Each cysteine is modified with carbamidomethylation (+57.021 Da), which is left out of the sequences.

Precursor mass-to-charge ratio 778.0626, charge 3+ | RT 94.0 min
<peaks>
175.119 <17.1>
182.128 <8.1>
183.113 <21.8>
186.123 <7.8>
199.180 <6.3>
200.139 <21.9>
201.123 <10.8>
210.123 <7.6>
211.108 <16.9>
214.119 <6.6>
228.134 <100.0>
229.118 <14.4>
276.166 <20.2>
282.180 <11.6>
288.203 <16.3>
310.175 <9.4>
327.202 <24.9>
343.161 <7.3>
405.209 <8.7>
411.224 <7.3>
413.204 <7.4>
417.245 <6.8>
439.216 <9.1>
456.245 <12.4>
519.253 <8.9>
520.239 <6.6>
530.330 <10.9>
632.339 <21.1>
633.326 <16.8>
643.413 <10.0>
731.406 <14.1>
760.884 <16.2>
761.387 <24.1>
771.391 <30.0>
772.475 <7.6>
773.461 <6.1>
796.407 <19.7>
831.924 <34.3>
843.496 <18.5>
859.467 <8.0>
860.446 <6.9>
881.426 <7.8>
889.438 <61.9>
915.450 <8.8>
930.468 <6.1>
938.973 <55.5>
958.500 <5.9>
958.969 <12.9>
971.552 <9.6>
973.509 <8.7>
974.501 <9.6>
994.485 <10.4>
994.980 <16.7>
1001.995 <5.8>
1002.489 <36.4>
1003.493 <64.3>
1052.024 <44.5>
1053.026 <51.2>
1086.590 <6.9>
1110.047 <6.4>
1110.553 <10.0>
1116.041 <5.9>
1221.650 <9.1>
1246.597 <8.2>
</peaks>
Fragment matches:
175.119 → y(1) +R
276.166 → y(2) +T
405.209 → y(3) +E
519.253 → y(4) +N
632.339 → y(5) +L
731.406 → y(6) +V
859.467 → y(7) +Q
973.509 → y(8) +N
1086.590 → y(9) +L
760.884 → y(13)^2+
796.407 → y(14)^2+ +A
831.924 → y(15)^2+ +A
889.438 → y(16)^2+ +D
938.973 → y(17)^2+ +V
1003.493 → y(18)^2+ +E
1053.026 → y(19)^2+ +V
1110.047 → y(20)^2+ +N
228.134 → b(2) +LN
327.202 → b(3) +V
456.245 → b(4) +E
1246.597 → b(12)
930.468 → y(17)-NH3^2+
994.485 → y(18)-H2O^2+
994.980 → y(18)-NH3^2+
210.123 → b(2)-H2O
211.108 → b(2)-NH3
310.175 → b(3)-NH3
439.216 → b(4)-NH3
200.139 → a(2)
183.113 → TV-H2O internal
186.123 → NV-CO internal
201.123 → TV internal
214.119 → NV internal
229.118 → VE internal
343.161 → NVE internal
761.387 → y(13)^2+ M+1
1110.553 → y(20)^2+ M+1
ID: LNVEVDAAPTVDLNQVLNETR and a sodium ion in place of a proton (+21.982 Da), position not fixed by the fragments 90%
Protein: Keratin, type I cuticular Ha3-I (KRT33A, O76009); Taxon: Homo sapiens

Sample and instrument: The sample material stems from Homo sapiens. Proteolysis: trypsin. Setup: Q Exactive, HCD.